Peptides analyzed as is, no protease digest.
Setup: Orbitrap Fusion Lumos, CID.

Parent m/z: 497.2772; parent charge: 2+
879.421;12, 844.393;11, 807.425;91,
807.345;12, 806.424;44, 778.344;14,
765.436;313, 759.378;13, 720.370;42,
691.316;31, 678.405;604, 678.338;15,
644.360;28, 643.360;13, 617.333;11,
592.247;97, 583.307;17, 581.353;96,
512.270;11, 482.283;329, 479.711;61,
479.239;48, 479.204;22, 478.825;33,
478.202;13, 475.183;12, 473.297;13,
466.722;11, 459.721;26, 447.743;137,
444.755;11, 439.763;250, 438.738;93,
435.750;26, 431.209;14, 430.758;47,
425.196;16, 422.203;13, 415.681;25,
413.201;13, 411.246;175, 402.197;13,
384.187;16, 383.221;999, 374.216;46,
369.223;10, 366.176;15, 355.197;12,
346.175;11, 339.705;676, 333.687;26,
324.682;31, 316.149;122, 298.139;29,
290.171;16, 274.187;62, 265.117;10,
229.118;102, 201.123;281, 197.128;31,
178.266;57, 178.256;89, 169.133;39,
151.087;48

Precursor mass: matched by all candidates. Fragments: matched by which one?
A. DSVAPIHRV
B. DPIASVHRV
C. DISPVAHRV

C, that is, DISPVAHRV.

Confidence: firm
Peak identities:
274.187 → y2
411.246 → y3
482.283 → y4
581.353 → y5
678.405 → y6
339.705 → y6²⁺
765.436 → y7
383.221 → y7²⁺
439.763 → y8²⁺
229.118 → b2
316.149 → b3
413.201 → b4
512.270 → b5
583.307 → b6
720.370 → b7
438.738 → b8²⁺
374.216 → y7-H2O²⁺
430.758 → y8-H2O²⁺
298.139 → b3-H2O
201.123 → a2
169.133 → int(PV-CO)
197.128 → int(PV)
355.197 → int(SPVA)